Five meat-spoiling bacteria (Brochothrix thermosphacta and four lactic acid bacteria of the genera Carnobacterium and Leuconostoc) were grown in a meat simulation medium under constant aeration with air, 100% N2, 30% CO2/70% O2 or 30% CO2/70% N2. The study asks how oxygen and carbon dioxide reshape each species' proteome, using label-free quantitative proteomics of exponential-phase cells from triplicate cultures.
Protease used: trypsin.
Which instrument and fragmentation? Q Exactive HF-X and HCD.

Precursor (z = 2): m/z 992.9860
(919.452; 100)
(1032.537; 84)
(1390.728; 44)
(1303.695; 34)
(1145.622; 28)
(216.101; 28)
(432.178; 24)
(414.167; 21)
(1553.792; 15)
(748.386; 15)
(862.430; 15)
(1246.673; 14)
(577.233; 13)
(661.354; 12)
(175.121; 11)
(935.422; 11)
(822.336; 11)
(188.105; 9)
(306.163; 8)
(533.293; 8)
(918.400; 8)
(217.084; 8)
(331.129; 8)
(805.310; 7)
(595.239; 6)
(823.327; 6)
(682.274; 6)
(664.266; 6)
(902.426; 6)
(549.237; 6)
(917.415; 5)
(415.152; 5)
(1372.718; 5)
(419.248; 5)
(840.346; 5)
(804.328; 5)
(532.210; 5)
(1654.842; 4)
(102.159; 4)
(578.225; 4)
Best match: NTDTYSGTIIGNSGANLMR, firm, 99%
Modifications: none
Formula: C81H133N25O31S
Precursor error: +12.8 ppm
Share of listed intensity explained: 93%
Bonds covered: 16 of 18
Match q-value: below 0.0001
Measured neutral mass: 1983.957 Da
Stretches of unproven order: N1-T2, G14-A15
Marked peaks: 919.452 y9; 1032.537 y10; 1390.728 y14; 1303.695 y13; 1145.622 y11; 216.101 b2; 432.178 b4; 414.167 b4-H2O; 1553.792 y15; 748.386 y7; 862.430 y8; 1246.673 y12; 577.233 b5-H2O; 661.354 y6; 175.121 y1; 935.422 b9-H2O; 822.336 b8-H2O; 188.105 a2; 306.163 y2; 533.293 y4; 217.084 internal TD; 331.129 b3; 595.239 b5; 823.327 b8-NH3; 682.274 b6; 664.266 b6-H2O; 902.426 y9-NH3; 415.152 b4-NH3; 1372.718 y14-H2O; 419.248 y3; 840.346 b8; 1654.842 y16